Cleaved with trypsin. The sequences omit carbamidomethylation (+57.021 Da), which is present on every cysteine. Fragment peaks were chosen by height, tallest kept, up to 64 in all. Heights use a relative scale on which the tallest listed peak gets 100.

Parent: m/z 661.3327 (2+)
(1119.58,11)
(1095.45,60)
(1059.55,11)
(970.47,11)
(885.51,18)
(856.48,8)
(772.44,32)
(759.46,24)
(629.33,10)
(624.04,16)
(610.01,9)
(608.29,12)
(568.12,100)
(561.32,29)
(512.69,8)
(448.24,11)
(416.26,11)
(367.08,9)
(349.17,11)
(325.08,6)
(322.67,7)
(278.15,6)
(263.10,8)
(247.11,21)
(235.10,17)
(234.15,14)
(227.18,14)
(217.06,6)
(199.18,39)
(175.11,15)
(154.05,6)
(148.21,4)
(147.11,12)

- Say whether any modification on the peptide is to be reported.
  No modifications to list.

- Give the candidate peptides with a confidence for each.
  FDDNAVVLVDSK
P(correct): 99%

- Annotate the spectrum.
  561.32: y5; 759.46: y7; 234.15: y2; 147.11: y1; 349.17: y3; 448.24: y4; 1059.55: y10; 263.10: b2

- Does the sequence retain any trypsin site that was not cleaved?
  None present.